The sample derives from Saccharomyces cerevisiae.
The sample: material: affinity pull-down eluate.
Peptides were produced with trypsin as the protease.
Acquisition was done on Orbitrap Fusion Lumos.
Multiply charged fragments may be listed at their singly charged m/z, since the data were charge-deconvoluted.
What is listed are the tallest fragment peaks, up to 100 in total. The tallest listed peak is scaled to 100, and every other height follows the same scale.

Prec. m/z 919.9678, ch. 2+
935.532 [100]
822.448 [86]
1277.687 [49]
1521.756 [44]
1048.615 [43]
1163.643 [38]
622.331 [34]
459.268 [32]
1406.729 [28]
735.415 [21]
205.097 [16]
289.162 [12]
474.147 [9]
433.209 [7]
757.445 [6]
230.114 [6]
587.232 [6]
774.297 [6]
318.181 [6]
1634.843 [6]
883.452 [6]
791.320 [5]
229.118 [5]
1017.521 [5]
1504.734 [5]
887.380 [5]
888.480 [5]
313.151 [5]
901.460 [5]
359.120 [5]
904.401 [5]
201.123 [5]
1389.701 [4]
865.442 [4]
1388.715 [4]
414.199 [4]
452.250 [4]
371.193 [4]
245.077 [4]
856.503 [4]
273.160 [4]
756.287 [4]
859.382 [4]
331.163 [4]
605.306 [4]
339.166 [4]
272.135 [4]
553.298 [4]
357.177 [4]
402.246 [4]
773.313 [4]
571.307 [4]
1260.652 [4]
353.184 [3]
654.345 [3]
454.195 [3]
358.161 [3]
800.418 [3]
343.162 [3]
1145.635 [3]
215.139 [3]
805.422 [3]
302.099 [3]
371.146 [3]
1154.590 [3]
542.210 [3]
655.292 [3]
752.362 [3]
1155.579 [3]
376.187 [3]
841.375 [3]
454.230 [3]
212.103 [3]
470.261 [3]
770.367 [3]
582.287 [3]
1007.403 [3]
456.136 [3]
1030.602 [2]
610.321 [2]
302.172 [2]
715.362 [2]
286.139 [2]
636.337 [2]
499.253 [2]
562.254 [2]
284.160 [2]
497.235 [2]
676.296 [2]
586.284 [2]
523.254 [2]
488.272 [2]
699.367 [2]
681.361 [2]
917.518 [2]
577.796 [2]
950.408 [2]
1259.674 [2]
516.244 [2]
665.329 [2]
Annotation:
289.162 y2
402.246 y3
459.268 y4
622.331 y5
735.415 y6
822.448 y7
935.532 y8
1048.615 y9
1163.643 y10
1277.687 y11
1406.729 y12
1521.756 y13
1634.843 y14
205.097 b2
318.181 b3
433.209 b4
562.254 b5
676.296 b6
791.320 b7
904.401 b8
272.135 y2-NH3
605.306 y5-NH3
805.422 y7-NH3
917.518 y8-H2O
1030.602 y9-H2O
1145.635 y10-H2O
1259.674 y11-H2O
1260.652 y11-NH3
1388.715 y12-H2O
1389.701 y12-NH3
1504.734 y13-NH3
773.313 b7-H2O
774.297 b7-NH3
887.380 b8-NH3
201.123 internal LS
229.118 internal LD
245.077 internal DE
343.162 internal NDI
358.161 internal LDE
359.120 internal DEN
376.187 internal FLD
474.147 internal DEND
Proposed sequence: GFLDENDILSLYGLNR
Match probability: 99%
PTMs: none
Elemental formula: C82H127N21O27
Share of listed intensity explained: 77%
Backbone bonds with an ion: 13 of 15
Species: Saccharomyces cerevisiae